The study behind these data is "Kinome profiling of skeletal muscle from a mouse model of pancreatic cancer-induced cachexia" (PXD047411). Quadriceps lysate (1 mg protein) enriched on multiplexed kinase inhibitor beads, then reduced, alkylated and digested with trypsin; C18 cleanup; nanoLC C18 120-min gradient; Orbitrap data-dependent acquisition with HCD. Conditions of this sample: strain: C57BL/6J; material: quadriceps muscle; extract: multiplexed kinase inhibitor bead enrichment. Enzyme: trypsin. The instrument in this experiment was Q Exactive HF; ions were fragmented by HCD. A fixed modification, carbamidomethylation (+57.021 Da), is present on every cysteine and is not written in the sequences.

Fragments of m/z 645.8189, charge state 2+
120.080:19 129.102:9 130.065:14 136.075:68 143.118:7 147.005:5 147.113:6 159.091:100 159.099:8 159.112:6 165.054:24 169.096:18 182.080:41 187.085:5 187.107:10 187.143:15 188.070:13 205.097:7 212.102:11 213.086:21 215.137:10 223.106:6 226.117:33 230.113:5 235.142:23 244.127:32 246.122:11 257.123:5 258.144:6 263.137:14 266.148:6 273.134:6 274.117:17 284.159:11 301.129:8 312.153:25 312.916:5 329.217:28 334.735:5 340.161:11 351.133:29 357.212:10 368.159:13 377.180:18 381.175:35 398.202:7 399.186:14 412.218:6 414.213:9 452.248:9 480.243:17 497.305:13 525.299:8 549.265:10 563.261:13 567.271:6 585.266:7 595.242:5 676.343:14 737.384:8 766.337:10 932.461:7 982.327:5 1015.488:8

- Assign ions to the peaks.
  * 182.080 = y1
* 368.159 = y2
* 766.337 = y6
* 187.107 = b2
* 244.127 = b3
* 357.212 = b4
* 525.299 = b6
* 737.384 = b8
* 169.096 = b2-H2O
* 226.117 = b3-H2O
* 159.112 = a2
* 329.217 = a4
* 497.305 = a6
* 258.144 = int SGL
* 266.148 = int PAP
* 312.153 = int PDV
* 381.175 = int PAPD
* 399.186 = int PDVS
* 480.243 = int PAPDV
* 567.271 = int PAPDVS
* 585.266 = int PDVSW
* 136.075 = Y immonium
* 159.091 = W immonium

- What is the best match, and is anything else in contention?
  VSGLPAPDVSWY
Confidence: 0.99
Competing matches: nothing close

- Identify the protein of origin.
  Myotilin (Myot, Q9JIF9), residues 271 to 282.

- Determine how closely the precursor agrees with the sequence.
  Theoretical m/z = 645.8219, thus error = -4.6 ppm.

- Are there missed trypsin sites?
  Missed sites: 0.